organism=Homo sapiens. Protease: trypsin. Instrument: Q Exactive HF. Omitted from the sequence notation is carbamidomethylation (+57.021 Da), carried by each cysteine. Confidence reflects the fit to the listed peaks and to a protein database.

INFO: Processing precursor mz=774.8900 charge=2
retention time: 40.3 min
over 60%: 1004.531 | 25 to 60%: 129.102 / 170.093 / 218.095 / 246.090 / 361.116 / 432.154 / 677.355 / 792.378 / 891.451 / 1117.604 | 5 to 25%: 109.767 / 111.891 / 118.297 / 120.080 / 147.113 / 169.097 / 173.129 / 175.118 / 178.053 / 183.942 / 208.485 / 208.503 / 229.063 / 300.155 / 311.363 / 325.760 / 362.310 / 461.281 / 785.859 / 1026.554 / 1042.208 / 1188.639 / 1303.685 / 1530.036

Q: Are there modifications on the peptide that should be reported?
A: No modification to report.

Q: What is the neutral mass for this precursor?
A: Applying (m/z − 1.00728) × 2 yields 1547.765 Da.

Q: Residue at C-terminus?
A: Arginine, symbol R.

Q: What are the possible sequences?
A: NMDAIIVDSEKTGR
Chance of being right: 99%
Next best: none found

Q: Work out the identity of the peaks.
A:
175.118 y1+
461.281 y4+
677.355 y6+
792.378 y7+
891.451 y8+
1004.531 y9+
1117.604 y10+
1188.639 y11+
1303.685 y12+
246.090 b2+
361.116 b3+
432.154 b4+
229.063 b2-NH3+
218.095 a2+
300.155 int DAI